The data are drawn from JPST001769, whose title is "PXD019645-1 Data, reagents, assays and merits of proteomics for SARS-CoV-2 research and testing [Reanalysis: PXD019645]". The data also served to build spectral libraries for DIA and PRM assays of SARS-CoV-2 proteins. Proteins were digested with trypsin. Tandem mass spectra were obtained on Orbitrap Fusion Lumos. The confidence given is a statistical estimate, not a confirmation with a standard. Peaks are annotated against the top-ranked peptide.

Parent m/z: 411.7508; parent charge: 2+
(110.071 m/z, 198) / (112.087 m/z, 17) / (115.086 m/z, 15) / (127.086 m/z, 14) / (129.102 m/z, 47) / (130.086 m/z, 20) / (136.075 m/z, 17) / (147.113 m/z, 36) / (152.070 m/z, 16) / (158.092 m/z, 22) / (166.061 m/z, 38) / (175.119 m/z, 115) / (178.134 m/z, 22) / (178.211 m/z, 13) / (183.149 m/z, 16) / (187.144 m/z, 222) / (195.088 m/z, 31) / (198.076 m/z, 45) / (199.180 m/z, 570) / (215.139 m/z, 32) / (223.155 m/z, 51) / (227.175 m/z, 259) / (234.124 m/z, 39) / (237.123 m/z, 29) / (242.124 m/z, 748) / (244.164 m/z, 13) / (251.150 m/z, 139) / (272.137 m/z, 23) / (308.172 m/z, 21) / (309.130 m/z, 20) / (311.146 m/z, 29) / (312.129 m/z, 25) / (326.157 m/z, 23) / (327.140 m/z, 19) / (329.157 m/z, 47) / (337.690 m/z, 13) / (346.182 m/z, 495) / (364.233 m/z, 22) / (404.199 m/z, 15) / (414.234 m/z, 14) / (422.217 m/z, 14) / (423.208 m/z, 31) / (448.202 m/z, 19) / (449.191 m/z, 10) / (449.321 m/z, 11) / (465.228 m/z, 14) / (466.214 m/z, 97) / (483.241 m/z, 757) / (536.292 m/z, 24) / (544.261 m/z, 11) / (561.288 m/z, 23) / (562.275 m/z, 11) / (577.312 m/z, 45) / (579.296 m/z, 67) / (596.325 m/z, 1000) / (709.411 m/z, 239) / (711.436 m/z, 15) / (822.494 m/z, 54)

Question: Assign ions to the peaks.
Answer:
m/z 110.07: immonium H
m/z 112.09: immonium R-NH3
m/z 158.09: y1-NH3
m/z 175.12: y1
m/z 195.09: HG internal
m/z 199.18: a2
m/z 223.16: LH-CO internal
m/z 227.18: b2
m/z 242.12: y4++
m/z 251.15: LH internal
m/z 272.14: y2-NH3
m/z 308.17: LHG internal
m/z 309.13: HGN internal
m/z 329.16: y3-NH3
m/z 346.18: y3
m/z 364.23: LLH internal
m/z 422.22: LHGN internal
m/z 465.23: y4-H2O
m/z 466.21: y4-NH3
m/z 483.24: y4
m/z 579.30: y5-NH3
m/z 596.33: y5
m/z 709.41: y6
m/z 822.49: prec

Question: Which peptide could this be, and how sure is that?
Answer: LLLHGNR [0.98]

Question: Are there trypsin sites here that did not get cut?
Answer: Zero.